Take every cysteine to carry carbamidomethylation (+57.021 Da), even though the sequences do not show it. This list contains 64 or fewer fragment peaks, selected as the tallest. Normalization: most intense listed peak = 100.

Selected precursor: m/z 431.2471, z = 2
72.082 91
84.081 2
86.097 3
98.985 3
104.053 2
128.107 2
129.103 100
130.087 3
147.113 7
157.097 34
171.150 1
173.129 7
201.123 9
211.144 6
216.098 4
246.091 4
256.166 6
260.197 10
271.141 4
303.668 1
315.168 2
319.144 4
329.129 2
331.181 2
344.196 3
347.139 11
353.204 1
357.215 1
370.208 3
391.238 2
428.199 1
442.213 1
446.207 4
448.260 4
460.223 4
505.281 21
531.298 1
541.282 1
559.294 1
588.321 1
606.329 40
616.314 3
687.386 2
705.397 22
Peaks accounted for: 147.113 (y1) | 260.197 (y2) | 391.238 (y3) | 448.260 (y4) | 505.281 (y5) | 606.329 (y6) | 303.668 (y6 2+) | 705.397 (y7) | 353.204 (y7 2+) | 157.097 (b2) | 256.166 (b3) | 357.215 (b4) | 130.087 (y1-NH3) | 588.321 (y6-H2O) | 687.386 (y7-H2O) | 344.196 (y7-H2O 2+) | 129.103 (a2) | 173.129 (VT-CO internal) | 201.123 (VT internal) | 216.098 (TGG internal) | 246.091 (GGM internal) | 315.168 (VTGG internal) | 347.139 (TGGM internal) | 72.082 (V immonium) | 84.081 (K-NH3 immonium) | 86.097 (L/I immonium) | 104.053 (M immonium)
Matches:
1. GVVTGGMIK, firm
Modifications: none
Monoisotopic mass: 860.4790 Da
Precursor error: +0.8 ppm
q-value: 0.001

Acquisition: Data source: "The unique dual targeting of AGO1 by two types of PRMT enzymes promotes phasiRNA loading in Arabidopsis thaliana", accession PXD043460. The origin of the sample is Arabidopsis thaliana. Conditions of this sample: extract: in-gel trypsin digest. The proteins were cleaved with trypsin. The mass spectrometer used for acquisition was Q Exactive.